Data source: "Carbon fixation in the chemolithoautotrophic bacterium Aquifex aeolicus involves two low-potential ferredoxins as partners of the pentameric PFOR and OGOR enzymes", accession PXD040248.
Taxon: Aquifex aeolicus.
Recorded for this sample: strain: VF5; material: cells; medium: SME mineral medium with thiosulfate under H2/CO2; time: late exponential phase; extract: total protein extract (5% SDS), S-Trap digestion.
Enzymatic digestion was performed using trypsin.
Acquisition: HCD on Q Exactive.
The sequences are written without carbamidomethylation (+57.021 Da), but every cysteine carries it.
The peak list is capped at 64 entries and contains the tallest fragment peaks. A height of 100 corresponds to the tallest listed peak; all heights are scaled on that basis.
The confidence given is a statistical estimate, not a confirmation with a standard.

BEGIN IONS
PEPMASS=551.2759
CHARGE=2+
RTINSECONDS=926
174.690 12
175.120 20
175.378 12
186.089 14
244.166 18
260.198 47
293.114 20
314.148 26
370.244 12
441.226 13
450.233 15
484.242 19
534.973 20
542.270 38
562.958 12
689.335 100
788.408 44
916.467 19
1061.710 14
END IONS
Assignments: 175.120: y1, 441.226: y3, 542.270: y4, 689.335: y5, 788.408: y6, 916.467: y7, 186.089: b2, 314.148: b3
Matches: {"ANQVFTHER": 0.99}
PTMs: none | Elemental formula: C47H72N16O15 | Explained intensity: 58% | Cleavages seen: 6 of 8 | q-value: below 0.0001 | Protein match: DUF72 domain-containing protein (aq_1408, O67407) | Protein positions: 75-83 | Species: Aquifex aeolicus | Residues whose order the peaks leave open: A1-N2, H7-E8